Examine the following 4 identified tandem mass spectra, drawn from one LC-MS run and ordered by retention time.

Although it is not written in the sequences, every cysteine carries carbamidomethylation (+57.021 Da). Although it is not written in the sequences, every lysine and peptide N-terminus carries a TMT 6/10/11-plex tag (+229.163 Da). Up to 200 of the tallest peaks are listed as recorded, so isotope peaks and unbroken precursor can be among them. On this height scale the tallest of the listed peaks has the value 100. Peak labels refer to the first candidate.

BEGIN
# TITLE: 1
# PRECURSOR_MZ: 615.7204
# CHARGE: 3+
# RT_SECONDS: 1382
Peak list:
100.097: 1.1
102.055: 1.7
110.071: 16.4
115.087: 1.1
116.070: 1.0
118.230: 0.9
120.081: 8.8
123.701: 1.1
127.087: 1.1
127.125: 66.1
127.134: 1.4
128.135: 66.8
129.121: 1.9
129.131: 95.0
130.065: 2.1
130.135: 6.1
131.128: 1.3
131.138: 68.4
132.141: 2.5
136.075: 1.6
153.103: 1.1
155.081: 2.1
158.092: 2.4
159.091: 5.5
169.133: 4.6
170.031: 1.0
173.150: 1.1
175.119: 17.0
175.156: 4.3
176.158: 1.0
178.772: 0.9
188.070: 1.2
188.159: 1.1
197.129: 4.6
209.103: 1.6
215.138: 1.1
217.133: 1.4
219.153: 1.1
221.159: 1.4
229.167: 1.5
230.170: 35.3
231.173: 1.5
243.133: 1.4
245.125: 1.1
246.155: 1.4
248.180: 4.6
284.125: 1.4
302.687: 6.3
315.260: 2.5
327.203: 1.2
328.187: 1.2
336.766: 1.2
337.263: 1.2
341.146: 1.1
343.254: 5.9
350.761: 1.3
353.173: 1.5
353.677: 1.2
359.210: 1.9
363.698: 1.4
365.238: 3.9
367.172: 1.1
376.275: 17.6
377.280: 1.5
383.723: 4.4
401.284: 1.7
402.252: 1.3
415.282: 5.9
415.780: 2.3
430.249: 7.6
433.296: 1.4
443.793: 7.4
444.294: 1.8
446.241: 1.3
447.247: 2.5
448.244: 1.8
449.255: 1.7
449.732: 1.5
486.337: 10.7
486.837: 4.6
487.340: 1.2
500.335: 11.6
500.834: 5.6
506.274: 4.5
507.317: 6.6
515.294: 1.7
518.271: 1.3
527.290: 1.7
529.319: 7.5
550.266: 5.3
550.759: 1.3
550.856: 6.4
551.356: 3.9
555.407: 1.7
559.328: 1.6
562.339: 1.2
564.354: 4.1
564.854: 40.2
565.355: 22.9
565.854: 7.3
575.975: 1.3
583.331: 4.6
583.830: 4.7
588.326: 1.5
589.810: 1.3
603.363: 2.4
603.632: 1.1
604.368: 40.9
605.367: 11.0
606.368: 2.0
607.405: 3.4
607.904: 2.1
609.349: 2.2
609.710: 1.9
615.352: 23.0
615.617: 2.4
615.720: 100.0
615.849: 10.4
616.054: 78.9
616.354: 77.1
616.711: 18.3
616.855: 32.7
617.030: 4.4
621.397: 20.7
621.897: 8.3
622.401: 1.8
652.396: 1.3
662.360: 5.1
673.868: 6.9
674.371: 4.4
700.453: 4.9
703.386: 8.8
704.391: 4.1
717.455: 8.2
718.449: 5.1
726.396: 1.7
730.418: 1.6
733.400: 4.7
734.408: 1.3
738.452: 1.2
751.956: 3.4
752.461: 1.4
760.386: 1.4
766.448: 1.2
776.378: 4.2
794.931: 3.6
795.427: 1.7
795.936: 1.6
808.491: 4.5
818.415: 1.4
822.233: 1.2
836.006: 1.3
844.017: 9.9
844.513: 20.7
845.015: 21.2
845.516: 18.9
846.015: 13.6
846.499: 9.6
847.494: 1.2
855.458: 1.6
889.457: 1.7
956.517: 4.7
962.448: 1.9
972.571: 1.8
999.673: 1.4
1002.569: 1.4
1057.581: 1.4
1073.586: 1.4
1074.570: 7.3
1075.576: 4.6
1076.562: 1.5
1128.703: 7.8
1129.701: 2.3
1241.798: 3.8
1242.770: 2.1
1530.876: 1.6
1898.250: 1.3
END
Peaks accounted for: 376.275: y1 | 507.317: y2 | 604.368: y3 | 302.687: y3++ | 717.455: y4 | 846.499: y5 | 751.956: y9++ | 343.254: b1 | 350.761: b2++ | 415.282: b3++ | 443.793: b4++ | 999.673: b5 | 500.335: b5++ | 1128.703: b6 | 564.854: b6++ | 1241.798: b7 | 621.397: b7++ | 315.260: a1 | 615.720: precursor+++ | 102.055: Imm-E | 230.170: cleaved tag | 127.125: reporter ion | 127.134: reporter ion | 128.135: reporter ion | 129.131: reporter ion | 130.135: reporter ion | 131.138: reporter ion | 132.141: reporter ion 13C | 231.173: cleaved tag 13C | 377.280: y1 13C | 415.780: b3++ 13C | 444.294: b4++ 13C | 500.834: b5++ 13C | 565.355: b6++ 13C | 565.854: b6++ 13C2 | 605.367: y3 13C | 606.368: y3 13C2 | 616.054: precursor+++ 13C | 621.897: b7++ 13C | 622.401: b7++ 13C2 | 752.461: y9++ 13C | 1129.701: b6 13C
Top candidate: LKEGIELPMK
P(correct): 0.99
Runners-up: nothing close
Chemical formula: C76[13C]12H152N15[15N]3O21S | Error: -1.1 ppm | Matched intensity: 57% | Residues whose order the peaks leave open: none

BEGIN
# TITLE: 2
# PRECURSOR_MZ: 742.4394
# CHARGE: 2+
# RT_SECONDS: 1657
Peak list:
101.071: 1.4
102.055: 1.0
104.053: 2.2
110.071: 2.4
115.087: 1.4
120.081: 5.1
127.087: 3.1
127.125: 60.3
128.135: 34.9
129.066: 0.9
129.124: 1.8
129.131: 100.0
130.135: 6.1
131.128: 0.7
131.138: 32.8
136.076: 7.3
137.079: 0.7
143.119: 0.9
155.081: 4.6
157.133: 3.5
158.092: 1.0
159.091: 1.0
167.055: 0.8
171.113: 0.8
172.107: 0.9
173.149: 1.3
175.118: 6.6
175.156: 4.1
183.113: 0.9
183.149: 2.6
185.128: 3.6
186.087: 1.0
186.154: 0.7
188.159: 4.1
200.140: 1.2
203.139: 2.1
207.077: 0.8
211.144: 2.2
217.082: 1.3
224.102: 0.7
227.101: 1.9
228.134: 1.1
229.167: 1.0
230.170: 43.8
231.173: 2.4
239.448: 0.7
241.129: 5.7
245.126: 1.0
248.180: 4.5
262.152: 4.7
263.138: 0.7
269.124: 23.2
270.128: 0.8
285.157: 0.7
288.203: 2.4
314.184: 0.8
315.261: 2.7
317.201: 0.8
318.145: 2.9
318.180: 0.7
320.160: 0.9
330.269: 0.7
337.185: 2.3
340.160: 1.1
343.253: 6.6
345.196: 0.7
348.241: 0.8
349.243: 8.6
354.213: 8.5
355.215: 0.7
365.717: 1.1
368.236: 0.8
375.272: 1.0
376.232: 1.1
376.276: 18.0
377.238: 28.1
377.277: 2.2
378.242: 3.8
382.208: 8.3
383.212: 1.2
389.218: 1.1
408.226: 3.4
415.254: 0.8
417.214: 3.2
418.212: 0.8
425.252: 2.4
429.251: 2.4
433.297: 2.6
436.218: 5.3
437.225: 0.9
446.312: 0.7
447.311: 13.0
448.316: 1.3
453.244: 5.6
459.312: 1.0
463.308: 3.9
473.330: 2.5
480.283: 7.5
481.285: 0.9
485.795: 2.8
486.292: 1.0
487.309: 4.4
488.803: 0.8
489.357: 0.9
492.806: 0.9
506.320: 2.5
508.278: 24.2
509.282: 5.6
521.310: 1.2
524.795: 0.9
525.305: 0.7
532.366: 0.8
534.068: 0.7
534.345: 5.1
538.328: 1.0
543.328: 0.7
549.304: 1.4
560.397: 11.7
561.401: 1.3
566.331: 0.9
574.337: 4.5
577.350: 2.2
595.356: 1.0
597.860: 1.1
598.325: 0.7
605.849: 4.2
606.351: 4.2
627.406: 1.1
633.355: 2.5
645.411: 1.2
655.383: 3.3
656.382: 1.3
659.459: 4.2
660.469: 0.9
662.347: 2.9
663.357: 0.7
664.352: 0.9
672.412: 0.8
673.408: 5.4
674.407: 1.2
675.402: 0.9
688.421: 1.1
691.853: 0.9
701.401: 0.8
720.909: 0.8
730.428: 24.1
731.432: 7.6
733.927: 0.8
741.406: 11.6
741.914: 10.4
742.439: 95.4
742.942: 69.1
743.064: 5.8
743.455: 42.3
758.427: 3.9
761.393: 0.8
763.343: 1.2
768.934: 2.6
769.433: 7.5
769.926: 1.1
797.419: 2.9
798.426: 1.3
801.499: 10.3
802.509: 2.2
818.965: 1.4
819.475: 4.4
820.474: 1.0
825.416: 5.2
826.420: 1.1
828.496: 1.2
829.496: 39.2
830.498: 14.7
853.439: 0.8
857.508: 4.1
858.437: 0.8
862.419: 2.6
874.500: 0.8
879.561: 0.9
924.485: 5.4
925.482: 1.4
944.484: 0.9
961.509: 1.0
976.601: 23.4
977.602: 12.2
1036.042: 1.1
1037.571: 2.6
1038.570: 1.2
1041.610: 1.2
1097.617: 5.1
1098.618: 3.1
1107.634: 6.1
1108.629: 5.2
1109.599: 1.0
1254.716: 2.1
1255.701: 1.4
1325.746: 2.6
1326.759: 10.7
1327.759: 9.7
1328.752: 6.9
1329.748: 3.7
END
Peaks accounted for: 376.276: y1 | 447.311: y2 | 560.397: y3 | 659.459: y4 | 976.601: y7 | 488.803: y7++ | 1107.634: y8 | 377.238: b1 | 508.278: b2 | 662.347: b4 | 825.416: b5 | 924.485: b6 | 1037.571: b7 | 349.243: a1 | 480.283: a2 | 797.419: a5 | 733.927: precursor-NH3++ | 742.439: precursor++ | 318.145: PGY internal | 320.160: GYV internal | 417.214: PGYV internal | 104.053: Imm-M | 120.081: Imm-F | 136.076: Imm-Y | 230.170: cleaved tag | 127.125: reporter ion | 128.135: reporter ion | 129.131: reporter ion | 130.135: reporter ion | 131.138: reporter ion | 137.079: Imm-Y 13C | 231.173: cleaved tag 13C | 377.277: y1 13C | 378.242: b1 13C | 448.316: y2 13C | 481.285: a2 13C | 509.282: b2 13C | 561.401: y3 13C | 660.469: y4 13C | 742.942: precursor++ 13C | 798.426: a5 13C | 826.420: b5 13C | 925.482: b6 13C | 977.602: y7 13C | 1038.570: b7 13C | 1108.629: y8 13C
Top candidate: FMPGYVLAK
P(correct): 0.99
Runners-up: nothing close
Chemical formula: C66[13C]8H116N12[15N]2O15S | Error: -2.1 ppm | Matched intensity: 57% | Residues whose order the peaks leave open: P3-G4

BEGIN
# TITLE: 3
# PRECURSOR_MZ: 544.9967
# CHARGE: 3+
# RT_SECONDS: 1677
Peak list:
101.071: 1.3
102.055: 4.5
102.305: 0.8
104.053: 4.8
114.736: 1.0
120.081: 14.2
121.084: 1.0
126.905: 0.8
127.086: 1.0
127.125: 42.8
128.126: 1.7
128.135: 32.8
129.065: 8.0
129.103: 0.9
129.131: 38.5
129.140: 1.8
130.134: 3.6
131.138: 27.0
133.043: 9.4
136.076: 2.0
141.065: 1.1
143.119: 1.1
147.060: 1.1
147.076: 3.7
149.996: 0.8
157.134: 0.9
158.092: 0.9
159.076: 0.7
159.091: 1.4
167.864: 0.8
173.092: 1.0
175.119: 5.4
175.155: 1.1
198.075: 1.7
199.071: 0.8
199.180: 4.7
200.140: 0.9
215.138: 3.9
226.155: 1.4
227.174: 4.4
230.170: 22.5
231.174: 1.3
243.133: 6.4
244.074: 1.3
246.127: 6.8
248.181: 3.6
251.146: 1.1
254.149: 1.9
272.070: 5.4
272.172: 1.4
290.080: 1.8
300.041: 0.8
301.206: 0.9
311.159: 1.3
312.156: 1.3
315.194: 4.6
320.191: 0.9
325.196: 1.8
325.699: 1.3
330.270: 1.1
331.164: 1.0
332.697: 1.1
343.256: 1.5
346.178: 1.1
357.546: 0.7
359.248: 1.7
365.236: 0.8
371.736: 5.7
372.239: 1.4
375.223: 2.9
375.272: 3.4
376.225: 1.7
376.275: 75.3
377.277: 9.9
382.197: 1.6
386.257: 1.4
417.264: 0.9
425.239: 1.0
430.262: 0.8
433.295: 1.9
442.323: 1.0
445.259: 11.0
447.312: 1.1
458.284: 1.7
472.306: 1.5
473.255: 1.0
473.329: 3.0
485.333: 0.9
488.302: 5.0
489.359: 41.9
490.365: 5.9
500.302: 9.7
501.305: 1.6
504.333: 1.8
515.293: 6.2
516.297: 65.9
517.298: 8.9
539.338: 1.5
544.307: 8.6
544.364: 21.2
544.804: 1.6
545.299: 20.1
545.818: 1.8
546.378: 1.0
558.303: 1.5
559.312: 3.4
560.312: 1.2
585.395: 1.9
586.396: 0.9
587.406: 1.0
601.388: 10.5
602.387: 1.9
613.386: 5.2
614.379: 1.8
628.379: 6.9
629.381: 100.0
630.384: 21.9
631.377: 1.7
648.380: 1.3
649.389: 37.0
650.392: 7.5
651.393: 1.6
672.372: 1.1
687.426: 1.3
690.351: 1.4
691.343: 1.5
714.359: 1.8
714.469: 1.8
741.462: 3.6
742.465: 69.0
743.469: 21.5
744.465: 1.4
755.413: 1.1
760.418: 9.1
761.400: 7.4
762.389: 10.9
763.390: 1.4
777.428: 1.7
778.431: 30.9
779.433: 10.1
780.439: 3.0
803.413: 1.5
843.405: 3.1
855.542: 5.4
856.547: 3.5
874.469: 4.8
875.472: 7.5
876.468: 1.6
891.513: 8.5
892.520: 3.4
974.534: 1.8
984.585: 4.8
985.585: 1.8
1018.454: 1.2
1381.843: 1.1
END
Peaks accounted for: 376.275: y1 | 489.359: y2 | 649.389: y3 | 325.196: y3++ | 778.431: y4 | 891.513: y5 | 445.259: b3 | 516.297: b4 | 629.381: b5 | 742.465: b6 | 855.542: b7 | 984.585: b8 | 359.248: y1-NH3 | 631.377: y3-H2O | 760.418: y4-H2O | 761.400: y4-NH3 | 417.264: a3 | 488.302: a4 | 601.388: a5 | 714.469: a6 | 101.071: GA-CO internal | 129.065: GA internal | 199.180: IL-CO internal | 215.138: IE-CO internal | 227.174: IL internal | 243.133: IE internal | 272.070: EC-H2O internal | 290.080: EC internal | 102.055: Imm-E | 133.043: Imm-C(cam) | 230.170: cleaved tag | 127.125: reporter ion | 128.126: reporter ion | 128.135: reporter ion | 129.131: reporter ion | 129.140: reporter ion | 130.134: reporter ion | 131.138: reporter ion | 231.174: cleaved tag 13C | 325.699: y3++ 13C | 377.277: y1 13C | 490.365: y2 13C | 517.298: b4 13C | 602.387: a5 13C | 630.384: b5 13C | 650.392: y3 13C | 651.393: y3 13C2 | 743.469: b6 13C | 779.433: y4 13C | 780.439: y4 13C2 | 856.547: b7 13C | 892.520: y5 13C | 985.585: b8 13C
Top candidate: SGAAILIECLK
P(correct): 0.99
Runners-up: nothing close
Chemical formula: C67[13C]8H131N15[15N]2O20S | Error: -0.2 ppm | Matched intensity: 75% | Residues whose order the peaks leave open: S1-A3

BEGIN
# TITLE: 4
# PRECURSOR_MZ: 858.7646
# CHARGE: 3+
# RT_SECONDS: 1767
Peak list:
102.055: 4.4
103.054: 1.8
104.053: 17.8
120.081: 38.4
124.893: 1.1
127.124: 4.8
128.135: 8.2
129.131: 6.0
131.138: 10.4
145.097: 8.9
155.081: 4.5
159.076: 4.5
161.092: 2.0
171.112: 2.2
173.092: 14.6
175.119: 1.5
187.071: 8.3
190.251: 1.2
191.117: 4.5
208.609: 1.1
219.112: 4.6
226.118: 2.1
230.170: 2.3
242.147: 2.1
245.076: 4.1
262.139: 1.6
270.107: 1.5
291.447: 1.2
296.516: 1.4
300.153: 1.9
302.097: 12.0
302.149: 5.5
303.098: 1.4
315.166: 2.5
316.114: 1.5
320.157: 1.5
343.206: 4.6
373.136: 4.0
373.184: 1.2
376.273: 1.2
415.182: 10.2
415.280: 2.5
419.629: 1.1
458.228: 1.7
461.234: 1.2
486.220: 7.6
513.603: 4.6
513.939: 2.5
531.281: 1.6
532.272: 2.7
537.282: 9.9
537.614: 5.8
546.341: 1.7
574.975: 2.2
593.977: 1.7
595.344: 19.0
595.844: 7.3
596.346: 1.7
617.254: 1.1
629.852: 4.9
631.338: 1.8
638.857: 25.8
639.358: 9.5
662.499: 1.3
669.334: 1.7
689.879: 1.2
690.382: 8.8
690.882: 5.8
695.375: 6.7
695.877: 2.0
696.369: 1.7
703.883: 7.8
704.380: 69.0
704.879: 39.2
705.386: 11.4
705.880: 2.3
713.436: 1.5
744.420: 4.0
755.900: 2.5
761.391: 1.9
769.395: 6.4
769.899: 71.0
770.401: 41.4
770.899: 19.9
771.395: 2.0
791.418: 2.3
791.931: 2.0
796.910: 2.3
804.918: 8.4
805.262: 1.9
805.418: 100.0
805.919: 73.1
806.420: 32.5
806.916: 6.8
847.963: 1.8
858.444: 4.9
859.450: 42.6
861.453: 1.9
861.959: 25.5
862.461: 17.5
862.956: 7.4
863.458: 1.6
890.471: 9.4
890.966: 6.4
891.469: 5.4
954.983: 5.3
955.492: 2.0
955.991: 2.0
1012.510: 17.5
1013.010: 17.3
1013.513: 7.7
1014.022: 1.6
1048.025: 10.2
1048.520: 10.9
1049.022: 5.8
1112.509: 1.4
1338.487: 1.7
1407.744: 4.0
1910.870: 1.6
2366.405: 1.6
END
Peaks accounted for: 161.092: y2 | 262.139: y3 | 415.280: b3++ | 595.344: b7++ | 638.857: b8++ | 1407.744: b9 | 704.380: b9++ | 769.899: b10++ | 805.418: b11++ | 861.959: b12++ | 890.471: b13++ | 954.983: b14++ | 1012.510: b15++ | 1048.025: b16++ | 315.166: y4-H2O | 629.852: b8-H2O++ | 695.375: b9-H2O++ | 761.391: b10-NH3++ | 796.910: b11-NH3++ | 145.097: AT-CO internal | 155.081: AT-H2O internal | 159.076: TG internal | 171.112: LG internal | 173.092: AT internal | 187.071: GE internal | 191.117: AF-CO internal | 219.112: AF internal | 242.147: ALG internal | 245.076: ED internal | 300.153: LGE internal | 302.097: GED internal | 302.149: FAT-H2O internal | 316.114: EDA internal | 320.157: FAT internal | 373.136: GEDA internal | 415.182: LGED internal | 102.055: Imm-E | 104.053: Imm-M | 120.081: Imm-F | 230.170: cleaved tag | 127.124: reporter ion | 128.135: reporter ion | 129.131: reporter ion | 131.138: reporter ion | 303.098: GED internal 13C | 595.844: b7++ 13C | 596.346: b7++ 13C2 | 639.358: b8++ 13C | 695.877: b9-H2O++ 13C | 704.879: b9++ 13C | 705.386: b9++ 13C2 | 770.401: b10++ 13C | 770.899: b10++ 13C2 | 771.395: b10++ 13C3 | 805.919: b11++ 13C | 806.420: b11++ 13C2 | 806.916: b11++ 13C3 | 862.461: b12++ 13C | 862.956: b12++ 13C2 | 863.458: b12++ 13C3 | 890.966: b13++ 13C | 891.469: b13++ 13C2 | 955.492: b14++ 13C | 955.991: b14++ 13C2 | 1013.010: b15++ 13C | 1013.513: b15++ 13C2 | 1014.022: b15++ 13C3 | 1048.520: b16++ 13C | 1049.022: b16++ 13C2
Top candidate: KLETGSDSMMALGEDAFATAA
P(correct): 0.99
Runners-up: nothing close
Chemical formula: C104[13C]8H182N24[15N]2O38S2 | Error: -1.5 ppm | Matched intensity: 83% | Residues whose order the peaks leave open: K1-E3, T4-D7, F17-A18

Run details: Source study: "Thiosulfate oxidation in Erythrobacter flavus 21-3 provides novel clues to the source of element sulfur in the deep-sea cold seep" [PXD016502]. Species sampled: Qipengyuania flava. The study asks how the cold-seep bacterium Erythrobacter flavus 21-3, which lacks the Sox complex, oxidises thiosulfate and makes zero-valent sulfur. TMT proteomics compared cells grown in 2216E medium with or without 40 mM thiosulfate, harvested at 18 h and 36 h, in three biological replicates. Candidate genes were then tested with knockout mutants. Enzyme used for proteolysis: trypsin. The instrument in this experiment was Q Exactive Plus; ions were fragmented by HCD.